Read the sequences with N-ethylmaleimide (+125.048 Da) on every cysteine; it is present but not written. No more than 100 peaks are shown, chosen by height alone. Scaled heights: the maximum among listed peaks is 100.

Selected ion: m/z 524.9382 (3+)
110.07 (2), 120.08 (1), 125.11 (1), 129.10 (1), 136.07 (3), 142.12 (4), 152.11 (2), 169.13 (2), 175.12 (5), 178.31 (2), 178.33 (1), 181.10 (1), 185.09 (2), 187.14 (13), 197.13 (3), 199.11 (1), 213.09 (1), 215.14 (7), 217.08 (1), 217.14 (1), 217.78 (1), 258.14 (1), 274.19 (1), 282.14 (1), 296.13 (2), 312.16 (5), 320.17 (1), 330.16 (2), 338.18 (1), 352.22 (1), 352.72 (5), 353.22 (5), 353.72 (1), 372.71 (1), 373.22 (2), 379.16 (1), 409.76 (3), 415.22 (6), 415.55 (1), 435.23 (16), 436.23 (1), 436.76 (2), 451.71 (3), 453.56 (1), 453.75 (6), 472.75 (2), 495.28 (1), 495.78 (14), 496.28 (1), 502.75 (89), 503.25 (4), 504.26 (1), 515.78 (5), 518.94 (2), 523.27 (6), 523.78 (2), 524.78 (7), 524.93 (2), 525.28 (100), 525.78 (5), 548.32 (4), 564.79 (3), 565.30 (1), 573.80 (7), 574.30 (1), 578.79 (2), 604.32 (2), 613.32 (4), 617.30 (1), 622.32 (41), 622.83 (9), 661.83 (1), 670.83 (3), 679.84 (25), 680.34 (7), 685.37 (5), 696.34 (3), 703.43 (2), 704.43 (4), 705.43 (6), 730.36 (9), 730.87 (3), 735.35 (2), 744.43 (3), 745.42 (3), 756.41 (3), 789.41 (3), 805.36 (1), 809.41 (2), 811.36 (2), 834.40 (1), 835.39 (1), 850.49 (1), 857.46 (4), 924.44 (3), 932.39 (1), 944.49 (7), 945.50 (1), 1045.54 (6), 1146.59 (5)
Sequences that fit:
- LTDPTTSTAHIPYR (99%)
Modifications: none | Theoretical neutral mass: 1571.7944 Da | Mass error: -1.0 ppm | Matched intensity: 41% | Bond coverage: 13 of 13 | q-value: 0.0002 | Order taken from the database: none
Annotated peaks:
110.07 → H immonium
136.07 → Y immonium
175.12 → y1
181.10 → int PT-H2O
185.09 → int DP-CO
187.14 → a2
197.13 → b2-H2O
199.11 → int PT
213.09 → int DP
215.14 → b2
217.08 → int TD
312.16 → b3-H2O
320.17 → y2-H2O
330.16 → b3
338.18 → y2
415.22 → y11^3+
415.55 → y11^3+ isotope
435.23 → y3
453.56 → y12^3+
472.75 → y8^2+
518.94 → p-H2O^3+
523.27 → y9^2+
523.78 → y9^2+ isotope
548.32 → y4
564.79 → y10-H2O^2+
573.80 → y10^2+
574.30 → y10^2+ isotope
613.32 → y11-H2O^2+
622.32 → y11^2+
622.83 → y11^2+ isotope
670.83 → y12-H2O^2+
679.84 → y12^2+
680.34 → y12^2+ isotope
685.37 → y5
730.36 → y13^2+
730.87 → y13^2+ isotope
756.41 → y6
857.46 → y7
944.49 → y8
945.50 → y8 isotope
1045.54 → y9
1146.59 → y10

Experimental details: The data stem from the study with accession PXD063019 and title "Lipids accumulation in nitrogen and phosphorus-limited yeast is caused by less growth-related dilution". The study covers Yarrowia lipolytica and Rhodotorula toruloides. Sample details: strain: IFO0880; material: cells; method: label-free data-dependent acquisition, Orbitrap Fusion Lumos. The enzyme used for digestion was trypsin. Fragmented by HCD.